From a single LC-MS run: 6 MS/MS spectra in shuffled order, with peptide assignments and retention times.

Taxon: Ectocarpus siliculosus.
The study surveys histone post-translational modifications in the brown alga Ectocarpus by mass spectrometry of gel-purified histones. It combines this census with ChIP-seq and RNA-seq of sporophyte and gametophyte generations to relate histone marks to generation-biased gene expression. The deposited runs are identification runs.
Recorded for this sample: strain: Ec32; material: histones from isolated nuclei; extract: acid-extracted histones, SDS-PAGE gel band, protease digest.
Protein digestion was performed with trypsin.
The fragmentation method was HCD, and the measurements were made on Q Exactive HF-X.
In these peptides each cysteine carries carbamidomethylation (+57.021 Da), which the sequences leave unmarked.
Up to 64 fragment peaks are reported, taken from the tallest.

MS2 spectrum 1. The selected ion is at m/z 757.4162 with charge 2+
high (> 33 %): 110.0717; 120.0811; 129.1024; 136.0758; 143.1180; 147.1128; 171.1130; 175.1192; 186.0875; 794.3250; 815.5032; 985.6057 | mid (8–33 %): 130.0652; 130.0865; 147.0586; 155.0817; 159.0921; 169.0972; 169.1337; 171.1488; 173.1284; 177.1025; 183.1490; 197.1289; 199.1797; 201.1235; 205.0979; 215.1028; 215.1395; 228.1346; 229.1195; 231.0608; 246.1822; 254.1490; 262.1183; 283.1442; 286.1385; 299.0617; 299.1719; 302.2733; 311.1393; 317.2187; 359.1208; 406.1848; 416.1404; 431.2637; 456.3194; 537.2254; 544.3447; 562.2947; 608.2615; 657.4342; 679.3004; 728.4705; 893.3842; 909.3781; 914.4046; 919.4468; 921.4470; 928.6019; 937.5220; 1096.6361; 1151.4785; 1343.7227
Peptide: AVDDQGLSALLNAVK
Probability correct: 0.99
Peak assignments: 129.1024 = y1-H2O; 130.0865 = y1-NH3; 143.1180 = a2; 147.1128 = y1; 171.1130 = b2; 246.1822 = y2; 286.1385 = b3; 299.1719 = int. QGL; 317.2187 = y3; 359.1208 = int. DDQ; 416.1404 = int. DDQG; 431.2637 = y4; 544.3447 = y5; 657.4342 = y6; 728.4705 = y7; 815.5032 = y8; 985.6057 = y10; 1096.6361 = y11-NH3; 1343.7227 = y13
Elution time: 85.2 minutes

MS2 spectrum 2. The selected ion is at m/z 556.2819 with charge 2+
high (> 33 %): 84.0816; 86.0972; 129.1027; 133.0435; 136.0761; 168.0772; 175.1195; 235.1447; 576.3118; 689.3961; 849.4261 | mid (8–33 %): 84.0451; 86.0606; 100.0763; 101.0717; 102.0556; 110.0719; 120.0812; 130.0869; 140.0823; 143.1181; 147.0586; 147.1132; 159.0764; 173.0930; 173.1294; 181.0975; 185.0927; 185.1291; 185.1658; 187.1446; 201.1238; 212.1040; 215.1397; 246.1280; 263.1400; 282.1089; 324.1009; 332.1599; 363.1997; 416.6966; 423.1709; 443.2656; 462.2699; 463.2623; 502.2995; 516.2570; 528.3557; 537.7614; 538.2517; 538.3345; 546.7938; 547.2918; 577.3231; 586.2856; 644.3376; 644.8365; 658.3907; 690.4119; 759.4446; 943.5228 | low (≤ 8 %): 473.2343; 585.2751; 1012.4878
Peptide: VYCINVTSR
Probability correct: 0.99
Peak assignments: 86.0972 = imm L/I; 133.0435 = imm C(cam); 136.0761 = imm Y; 173.1294 = int. VT-CO; 175.1195 = y1; 201.1238 = int. VT; 235.1447 = a2; 263.1400 = b2; 324.1009 = int. YC; 363.1997 = y3; 423.1709 = b3; 462.2699 = y4; 576.3118 = y5; 689.3961 = y6; 849.4261 = y7; 1012.4878 = y8
Elution time: 42.4 minutes

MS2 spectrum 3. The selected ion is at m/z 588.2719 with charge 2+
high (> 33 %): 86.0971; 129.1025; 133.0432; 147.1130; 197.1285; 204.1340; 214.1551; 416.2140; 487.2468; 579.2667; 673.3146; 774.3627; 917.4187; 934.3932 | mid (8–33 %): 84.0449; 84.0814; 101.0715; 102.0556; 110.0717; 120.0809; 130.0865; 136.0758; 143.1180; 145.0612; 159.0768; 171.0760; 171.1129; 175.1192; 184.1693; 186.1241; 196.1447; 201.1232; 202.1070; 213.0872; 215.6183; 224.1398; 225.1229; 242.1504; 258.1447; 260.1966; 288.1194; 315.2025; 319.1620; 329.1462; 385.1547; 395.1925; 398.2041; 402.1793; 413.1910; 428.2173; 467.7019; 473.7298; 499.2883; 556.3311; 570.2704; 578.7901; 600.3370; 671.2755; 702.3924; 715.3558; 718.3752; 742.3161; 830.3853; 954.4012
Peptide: QLCTGEAPDGK
Probability correct: 0.99
Peak assignments: 84.0449 = imm E-H2O; 84.0814 = imm K-NH3; 86.0971 = imm L/I; 101.0715 = a1; 102.0556 = imm E; 129.1025 = y1-H2O; 130.0865 = y1-NH3; 133.0432 = imm C(cam); 147.1130 = y1; 159.0768 = int. TG; 186.1241 = y2-H2O; 204.1340 = y2; 213.0872 = int. PD; 214.1551 = a2; 224.1398 = b2-H2O; 225.1229 = b2-NH3; 242.1504 = b2; 288.1194 = int. TGE; 319.1620 = y3; 385.1547 = b3-NH3; 398.2041 = y4-H2O; 402.1793 = b3; 416.2140 = y4; 467.7019 = y9^2+; 487.2468 = y5; 579.2667 = prec-H2O^2+; 671.2755 = b6-H2O; 673.3146 = y7; 742.3161 = b7-H2O; 774.3627 = y8; 934.3932 = y9; 954.4012 = b9-H2O
Elution time: 25.8 minutes

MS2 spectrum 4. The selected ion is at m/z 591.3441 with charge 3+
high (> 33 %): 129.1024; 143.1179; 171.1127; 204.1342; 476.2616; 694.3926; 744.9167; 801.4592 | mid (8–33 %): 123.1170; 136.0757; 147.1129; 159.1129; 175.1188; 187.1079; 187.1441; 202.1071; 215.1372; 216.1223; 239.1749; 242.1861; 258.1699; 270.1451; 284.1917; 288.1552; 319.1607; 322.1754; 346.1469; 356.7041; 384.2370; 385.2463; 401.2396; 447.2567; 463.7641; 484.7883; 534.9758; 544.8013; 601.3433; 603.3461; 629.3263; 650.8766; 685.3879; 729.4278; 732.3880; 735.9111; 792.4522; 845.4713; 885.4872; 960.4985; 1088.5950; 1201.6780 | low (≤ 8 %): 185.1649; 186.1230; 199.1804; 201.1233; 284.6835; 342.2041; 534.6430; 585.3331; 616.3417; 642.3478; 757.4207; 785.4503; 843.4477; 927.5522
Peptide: GLLTSVLKDLEGVKDGK
Probability correct: 0.99
Peak assignments: 129.1024 = y1-H2O; 143.1179 = a2; 147.1129 = y1; 171.1127 = b2; 186.1230 = y2-H2O; 187.1079 = y2-NH3; 187.1441 = int. LT-CO; 204.1342 = y2; 215.1372 = int. LT; 242.1861 = int. LK; 270.1451 = int. TSV-H2O; 288.1552 = int. TSV; 319.1607 = y3; 385.2463 = b4; 401.2396 = int. LTSV; 447.2567 = y4; 534.6430 = y15^3+; 534.9758 = y15^3+ 13C; 544.8013 = y10^2+; 601.3433 = y11^2+; 603.3461 = y6; 650.8766 = y12^2+; 685.3879 = y13-H2O^2+; 694.3926 = y13^2+; 732.3880 = y7; 735.9111 = y14-H2O^2+; 744.9167 = y14^2+; 792.4522 = y15-H2O^2+; 801.4592 = y15^2+; 845.4713 = y8; 927.5522 = b9; 960.4985 = y9; 1088.5950 = y10; 1201.6780 = y11
Elution time: 76.3 minutes

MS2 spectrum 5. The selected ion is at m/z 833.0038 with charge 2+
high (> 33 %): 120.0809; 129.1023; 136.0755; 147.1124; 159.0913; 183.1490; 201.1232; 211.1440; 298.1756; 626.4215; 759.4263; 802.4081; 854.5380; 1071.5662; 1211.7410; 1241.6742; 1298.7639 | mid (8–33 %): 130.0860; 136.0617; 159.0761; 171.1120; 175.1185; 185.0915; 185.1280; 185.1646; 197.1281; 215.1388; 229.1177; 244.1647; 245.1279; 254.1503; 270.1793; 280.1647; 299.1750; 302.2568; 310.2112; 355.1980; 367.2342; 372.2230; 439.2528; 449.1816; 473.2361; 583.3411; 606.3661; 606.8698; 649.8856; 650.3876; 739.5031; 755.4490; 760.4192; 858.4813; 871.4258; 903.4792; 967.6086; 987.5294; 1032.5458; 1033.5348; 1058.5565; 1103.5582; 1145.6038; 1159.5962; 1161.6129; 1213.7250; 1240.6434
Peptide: GVPISPFLDIPAVVIK
Probability correct: 0.99
Peak assignments: 120.0809 = imm F; 129.1023 = a2; 130.0860 = y1-NH3; 147.1124 = y1; 254.1503 = b3; 270.1793 = int. AVV; 280.1647 = int. PIS-H2O; 298.1756 = int. PIS; 310.2112 = int. VPI; 367.2342 = b4; 439.2528 = int. LDIP; 473.2361 = int. PFLD; 606.3661 = y11^2+; 606.8698 = y11^2+ 13C; 626.4215 = y6; 649.8856 = y12^2+; 650.3876 = y12^2+ 13C; 739.5031 = y7; 854.5380 = y8; 967.6086 = y9; 1211.7410 = y11; 1298.7639 = y12
Elution time: 99.2 minutes

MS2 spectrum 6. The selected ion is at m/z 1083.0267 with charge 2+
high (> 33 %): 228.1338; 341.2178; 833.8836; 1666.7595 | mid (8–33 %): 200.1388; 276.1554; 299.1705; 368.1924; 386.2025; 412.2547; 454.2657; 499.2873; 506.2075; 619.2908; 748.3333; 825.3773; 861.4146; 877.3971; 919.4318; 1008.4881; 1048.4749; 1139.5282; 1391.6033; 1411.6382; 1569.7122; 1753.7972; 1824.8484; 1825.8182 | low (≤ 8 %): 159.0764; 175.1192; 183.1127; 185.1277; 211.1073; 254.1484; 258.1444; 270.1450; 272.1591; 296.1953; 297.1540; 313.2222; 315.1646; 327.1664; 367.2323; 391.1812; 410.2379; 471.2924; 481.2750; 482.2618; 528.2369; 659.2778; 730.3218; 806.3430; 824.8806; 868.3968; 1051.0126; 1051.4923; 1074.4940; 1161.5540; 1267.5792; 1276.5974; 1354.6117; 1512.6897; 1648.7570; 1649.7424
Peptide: LNIASPGTGSQMFIEIDDEK
Probability correct: 0.99
Peak assignments: 159.0764 = int. AS; 185.1277 = int. IA; 200.1388 = a2; 211.1073 = b2-NH3; 228.1338 = b2; 254.1484 = int. IAS-H2O; 258.1444 = y2-H2O; 272.1591 = int. IAS; 276.1554 = y2; 299.1705 = int. NIA; 313.2222 = a3; 341.2178 = b3; 386.2025 = int. NIAS; 391.1812 = y3; 412.2547 = b4; 471.2924 = a5; 481.2750 = b5-H2O; 482.2618 = b5-NH3; 499.2873 = b5; 506.2075 = y4; 528.2369 = int. PGTGSQ; 619.2908 = y5; 730.3218 = y6-H2O; 748.3333 = y6; 824.8806 = y15-H2O^2+; 825.3773 = y15-NH3^2+; 833.8836 = y15^2+; 861.4146 = y7; 868.3968 = y16-H2O^2+; 877.3971 = y16^2+; 1008.4881 = y8; 1139.5282 = y9; 1267.5792 = y10; 1354.6117 = y11; 1411.6382 = y12; 1512.6897 = y13; 1569.7122 = y14; 1648.7570 = y15-H2O; 1649.7424 = y15-NH3; 1666.7595 = y15; 1753.7972 = y16
Elution time: 78.0 minutes